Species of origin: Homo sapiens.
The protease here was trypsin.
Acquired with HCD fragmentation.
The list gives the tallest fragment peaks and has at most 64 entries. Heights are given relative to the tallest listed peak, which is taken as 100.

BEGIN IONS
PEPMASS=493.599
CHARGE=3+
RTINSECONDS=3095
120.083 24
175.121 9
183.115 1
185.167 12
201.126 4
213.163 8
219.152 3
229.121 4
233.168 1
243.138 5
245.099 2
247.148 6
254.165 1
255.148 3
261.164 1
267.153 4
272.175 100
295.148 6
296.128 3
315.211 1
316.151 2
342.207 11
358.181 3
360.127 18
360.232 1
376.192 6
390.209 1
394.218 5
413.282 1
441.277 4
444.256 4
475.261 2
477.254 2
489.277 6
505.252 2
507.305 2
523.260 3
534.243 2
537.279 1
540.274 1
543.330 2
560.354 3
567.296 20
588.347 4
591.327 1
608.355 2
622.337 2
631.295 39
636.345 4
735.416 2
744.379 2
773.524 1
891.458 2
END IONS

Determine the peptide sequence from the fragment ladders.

The 3+ precursor ion, m/z 493.599, has neutral mass 1477.775 Da.

Take water plus a proton (19.018) as the start and read the y series from the C-terminus:
y1 175.121: +156.103 = R
y2 272.175: +97.054 = P
y4 534.243: +262.068 = possibly D + M(+15.99), or M + M
y5 631.295: +97.052 = P
y6 744.379: +113.084 = L/I
y7 891.458: +147.079 = F
From the last y ion to the intact peptide (MH+): 587.32 = a gap, left open

Here is the b series, read from the N-terminus and starting from a proton (1.007):
b2 213.163: +212.156 = possibly L/I + V
b3 342.207: +129.044 = E
b4 441.277: +99.070 = V
b5 588.347: +147.070 = F
b6 735.416: +147.069 = F

These singly charged ions give only part of the sequence: {212.156}EVFFLP{262.068}PR. Mass does not tell L from I, so L stands for either.

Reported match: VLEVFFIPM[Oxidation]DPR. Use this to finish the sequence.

212.156: VL, 212.152 by calculation
262.068: M[Oxidation]D, 262.062 by calculation
Peptide mass: 1477.764 Da (calculated).

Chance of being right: 99%
Fragment assignments: 272.175 -> y2+; 631.295 -> y5+; 120.083 -> imm. F; 567.296 -> y5-CH4SO+; 360.127 -> int(PM[Oxidation]D); 185.167 -> a2+; 342.207 -> b3+; 175.121 -> y1+; 213.163 -> b2+; 489.277 -> int(LEVF); 247.148 -> int(VF); 295.148 -> int(FF); 376.192 -> int(EVF); 394.218 -> int(VFF); 243.138 -> int(LE); 441.277 -> b4+; 267.153 -> int(FF-CO); 201.126 -> int(EV-CO); 588.347 -> b5+; 229.121 -> int(EV); 219.152 -> int(VF-CO); 358.181 -> int(EVF-H2O); 560.354 -> a5+; 523.260 -> int(EVFF); 255.148 -> y2-NH3+; 245.099 -> int(PM[Oxidation]); 735.416 -> b6+; 507.305 -> int(VFFI); 534.243 -> y4+; 505.252 -> int(FIPM[Oxidation]); 891.458 -> y7+; 316.151 -> y5++; 744.379 -> y6+; 233.168 -> int(FI-CO); 413.282 -> a4+; 254.165 -> y2-H2O+; 261.164 -> int(FI)